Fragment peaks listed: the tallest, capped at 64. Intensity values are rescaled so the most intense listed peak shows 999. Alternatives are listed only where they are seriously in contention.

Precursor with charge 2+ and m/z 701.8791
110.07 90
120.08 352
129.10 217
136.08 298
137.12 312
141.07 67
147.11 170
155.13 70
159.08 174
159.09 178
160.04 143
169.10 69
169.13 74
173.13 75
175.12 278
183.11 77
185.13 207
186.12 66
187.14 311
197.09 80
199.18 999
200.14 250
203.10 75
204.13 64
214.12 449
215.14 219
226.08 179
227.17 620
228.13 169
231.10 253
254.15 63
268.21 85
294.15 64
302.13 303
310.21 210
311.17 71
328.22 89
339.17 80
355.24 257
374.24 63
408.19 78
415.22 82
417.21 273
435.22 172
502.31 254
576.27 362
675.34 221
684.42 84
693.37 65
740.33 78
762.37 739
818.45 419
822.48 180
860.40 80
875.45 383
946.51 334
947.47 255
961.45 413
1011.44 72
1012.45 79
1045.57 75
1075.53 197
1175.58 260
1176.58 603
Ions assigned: [(175.12, "y1+"), (199.18, "a2+"), (227.17, "b2+"), (302.13, "internal TEA"), (310.21, "b3-H2O+"), (328.22, "b3+"), (415.22, "internal ITEA"), (576.27, "y4+"), (675.34, "y5+"), (693.37, "prec-NH3++"), (762.37, "y6+"), (875.45, "y7+"), (1075.53, "y9+"), (1176.58, "y10+")]
Leading candidate: LITEALSVSQE(+57.02)R
Conf.: 70%
Neutral mass: 1401.744 Da

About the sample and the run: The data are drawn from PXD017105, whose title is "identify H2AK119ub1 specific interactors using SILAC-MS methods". The sample originates from Homo sapiens. The sample: strain: HEK293T; material: nuclear extract pull-down; extract: mononucleosome pull-down, in-gel digest; bait: H2AK119ub1 mononucleosome and unmodified H2A mononucleosome mixed. For digestion, trypsin was used. Fragmentation: HCD; instrument: Q Exactive.